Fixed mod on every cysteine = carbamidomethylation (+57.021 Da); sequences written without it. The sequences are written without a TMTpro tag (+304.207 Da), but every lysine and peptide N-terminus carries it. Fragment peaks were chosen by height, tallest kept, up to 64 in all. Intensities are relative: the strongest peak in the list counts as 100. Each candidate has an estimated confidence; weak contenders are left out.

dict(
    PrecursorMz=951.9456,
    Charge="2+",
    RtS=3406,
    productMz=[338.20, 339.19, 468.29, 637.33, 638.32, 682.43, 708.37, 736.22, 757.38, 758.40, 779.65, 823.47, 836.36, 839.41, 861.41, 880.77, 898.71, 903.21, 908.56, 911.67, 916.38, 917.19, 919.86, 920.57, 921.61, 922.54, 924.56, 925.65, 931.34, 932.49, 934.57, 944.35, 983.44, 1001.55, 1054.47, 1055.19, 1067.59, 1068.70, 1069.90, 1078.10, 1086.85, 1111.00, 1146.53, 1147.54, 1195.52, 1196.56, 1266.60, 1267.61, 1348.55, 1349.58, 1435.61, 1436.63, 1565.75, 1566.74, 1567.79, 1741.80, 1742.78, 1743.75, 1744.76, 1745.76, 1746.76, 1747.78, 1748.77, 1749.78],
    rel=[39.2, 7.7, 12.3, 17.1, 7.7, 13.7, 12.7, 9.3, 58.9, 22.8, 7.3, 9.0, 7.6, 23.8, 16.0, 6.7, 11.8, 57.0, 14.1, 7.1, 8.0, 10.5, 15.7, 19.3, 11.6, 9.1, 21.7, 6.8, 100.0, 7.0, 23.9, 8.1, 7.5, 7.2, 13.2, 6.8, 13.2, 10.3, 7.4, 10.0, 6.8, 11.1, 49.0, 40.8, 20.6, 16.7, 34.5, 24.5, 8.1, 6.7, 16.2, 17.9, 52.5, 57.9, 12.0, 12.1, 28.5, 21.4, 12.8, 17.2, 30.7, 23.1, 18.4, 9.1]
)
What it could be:
1) YSSDYFQAPSDYR (confidence 99%)
Chemical formula: C80[13C]7H120N18[15N]2O28
Share of listed intensity explained: 48%
Bonds covered: 8 of 12
Protein match: Galectin-3-binding protein (LGALS3BP, Q08380)
Protein positions: 442-454
Protein's organism: Homo sapiens
Residues whose order the peaks leave open: S3-D4, P9-D11, Y12-R13
Matched peaks: b_4 (757.38) | b_11 isotope (1566.74) | b_11 (1565.75) | y_9 (1146.53) | y_9 isotope (1147.54) | y_2 (338.20) | b_8 (1266.60) | b_8 isotope (1267.61) | b_4 isotope (758.40) | b_7 (1195.52) | b_5 (920.57) | y_12 isotope (1436.63) | y_5 (637.33) | b_7 isotope (1196.56) | y_12 (1435.61) | b_6 (1067.59) | y_6 (708.37) | b_1 (468.29) | b_5 isotope (921.61) | b_6 isotope (1068.70) | y_11 (1348.55) | y_5 isotope (638.32) | y_7 (836.36) | y_8 (983.44) | y_11 isotope (1349.58)

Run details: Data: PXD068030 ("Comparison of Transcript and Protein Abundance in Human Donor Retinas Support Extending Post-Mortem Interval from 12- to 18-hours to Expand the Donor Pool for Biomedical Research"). Sample origin: Homo sapiens. The study tested whether extending the post-mortem interval from 12 to 18 hours changes transcript and protein abundance in human donor retinas. Paired eyes from 7 donors were used: the right eye retina was preserved at 12 hours and the left eye at 18 hours. Proteins were measured by TMTpro 16-plex quantitative proteomics, with all samples in one multiplex split into high-pH fractions. Conditions of this sample: material: retina (macular punch inferior to fovea); mixed in multiplex: post-mortem interval 12 h and 18 h, 7 donors; fraction: high pH fraction 21% acetonitrile. The sample was digested using trypsin. Instrument: Orbitrap Eclipse, CID. Fragment tolerance: 0.5 m/z.